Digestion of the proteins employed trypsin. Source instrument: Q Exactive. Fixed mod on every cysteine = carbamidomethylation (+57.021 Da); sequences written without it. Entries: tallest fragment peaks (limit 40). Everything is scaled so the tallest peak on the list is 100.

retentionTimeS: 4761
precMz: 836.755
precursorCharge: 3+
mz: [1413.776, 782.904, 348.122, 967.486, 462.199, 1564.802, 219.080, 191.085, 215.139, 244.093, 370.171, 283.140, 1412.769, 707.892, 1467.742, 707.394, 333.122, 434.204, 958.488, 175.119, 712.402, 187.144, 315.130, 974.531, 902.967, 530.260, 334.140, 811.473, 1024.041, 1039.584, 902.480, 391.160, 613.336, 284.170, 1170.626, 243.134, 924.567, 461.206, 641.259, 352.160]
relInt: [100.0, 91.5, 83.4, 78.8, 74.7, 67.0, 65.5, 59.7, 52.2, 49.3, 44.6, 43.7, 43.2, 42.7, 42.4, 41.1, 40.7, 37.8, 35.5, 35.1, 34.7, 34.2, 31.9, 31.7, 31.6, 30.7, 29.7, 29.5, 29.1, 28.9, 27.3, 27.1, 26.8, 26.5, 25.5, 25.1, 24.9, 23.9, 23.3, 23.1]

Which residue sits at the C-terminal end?
Residue: lysine (K).

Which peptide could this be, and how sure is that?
{"FADGAIPGQSPPEAMDIVVDLTHK": "99%"}

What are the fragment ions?
y14^2 = 782.90, y18^2 = 967.49, b5 = 462.20, y14 = 1564.80, int(ADG) = 244.09, int(PGQS) = 370.17, int(PGQ) = 283.14, y13 = 1467.74, a5 = 434.20, y18-H2O^2 = 958.49, y6 = 712.40, int(ADGA) = 315.13, b3 = 334.14, y7 = 811.47, y19^2 = 1024.04, y9 = 1039.58, b4 = 391.16, y5 = 613.34, y2 = 284.17, y10 = 1170.63, y8 = 924.57, int(PPEAMD) = 641.26

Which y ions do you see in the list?
y2, y5, y6, y7, y8, y9, y10, y13, y14, y18 and y19.